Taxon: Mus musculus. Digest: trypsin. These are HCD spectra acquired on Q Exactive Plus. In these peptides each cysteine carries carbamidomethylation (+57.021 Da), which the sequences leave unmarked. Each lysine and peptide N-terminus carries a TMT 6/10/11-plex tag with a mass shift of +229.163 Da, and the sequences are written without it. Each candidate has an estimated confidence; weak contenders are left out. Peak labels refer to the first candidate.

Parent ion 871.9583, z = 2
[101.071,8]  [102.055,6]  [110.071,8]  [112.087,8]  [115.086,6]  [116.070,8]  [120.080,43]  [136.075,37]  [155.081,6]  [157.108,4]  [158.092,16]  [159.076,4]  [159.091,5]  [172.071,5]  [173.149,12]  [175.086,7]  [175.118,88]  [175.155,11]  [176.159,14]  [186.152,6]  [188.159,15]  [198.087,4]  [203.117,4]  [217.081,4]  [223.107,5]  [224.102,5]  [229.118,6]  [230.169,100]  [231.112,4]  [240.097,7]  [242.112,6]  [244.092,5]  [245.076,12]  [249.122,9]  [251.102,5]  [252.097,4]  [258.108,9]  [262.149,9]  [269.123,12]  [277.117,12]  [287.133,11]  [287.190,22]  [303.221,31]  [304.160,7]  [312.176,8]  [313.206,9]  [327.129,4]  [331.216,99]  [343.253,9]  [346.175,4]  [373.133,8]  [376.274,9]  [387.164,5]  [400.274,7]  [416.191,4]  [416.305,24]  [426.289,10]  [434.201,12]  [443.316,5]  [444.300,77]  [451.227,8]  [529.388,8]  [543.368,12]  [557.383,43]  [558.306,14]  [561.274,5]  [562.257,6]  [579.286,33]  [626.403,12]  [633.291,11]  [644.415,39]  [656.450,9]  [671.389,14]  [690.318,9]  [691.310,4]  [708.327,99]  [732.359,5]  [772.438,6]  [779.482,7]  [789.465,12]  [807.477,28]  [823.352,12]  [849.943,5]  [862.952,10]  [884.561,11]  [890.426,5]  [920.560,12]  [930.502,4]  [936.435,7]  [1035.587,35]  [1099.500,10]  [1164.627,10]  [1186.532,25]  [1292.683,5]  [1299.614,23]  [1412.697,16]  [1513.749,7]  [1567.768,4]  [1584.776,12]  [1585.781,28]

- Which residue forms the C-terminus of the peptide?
  It is arginine (R).

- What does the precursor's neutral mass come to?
  By the relation M = (m/z − 1.00728) × 2, M is 1741.902 Da.

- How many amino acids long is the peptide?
  Its length is 12 residues.

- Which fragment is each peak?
  101.07 = imm. Q | 102.06 = imm. E | 112.09 = imm. R-NH3 | 120.08 = imm. F | 136.08 = imm. Y | 157.11 = y1-H2O | 158.09 = y1-NH3 | 175.12 = y1 | 217.08 = int DE-CO | 223.11 = int SY-CO | 229.12 = int ID | 230.17 = whole tag | 240.10 = int EQ-H2O | 245.08 = int DE | 249.12 = int FE-CO | 251.10 = int SY | 258.11 = int EQ | 277.12 = int FE | 287.13 = y2-NH3 | 303.22 = a1 | 304.16 = y2 | 331.22 = b1 | 373.13 = int DEQ | 416.31 = a2 | 426.29 = b2-H2O | 434.20 = y3-NH3 | 444.30 = b2 | 451.23 = y3 | 529.39 = a3 | 557.38 = b3 | 561.27 = y4-H2O | 562.26 = y4-NH3 | 579.29 = y4 | 626.40 = b4-H2O | 644.42 = b4 | 690.32 = y5-H2O | 708.33 = y5 | 779.48 = a5 | 789.47 = b5-H2O | 807.48 = b5 | 823.35 = y6 | 862.95 = parent-H2O^2 | 920.56 = b6 | 936.44 = y7 | 1035.59 = b7 | 1099.50 = y8 | 1164.63 = b8 | 1186.53 = y9 | 1292.68 = b9 | 1299.61 = y10 | 1412.70 = y11

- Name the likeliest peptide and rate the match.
  - TIISYIDEQFER (confidence 99%)

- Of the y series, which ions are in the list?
  y1, y2, y3, y4, y5, y6, y7, y8, y9, y10 and y11.

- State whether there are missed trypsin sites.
  The peptide contains none.

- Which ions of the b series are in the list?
  b1, b2, b3, b4, b5, b6, b7, b8 and b9.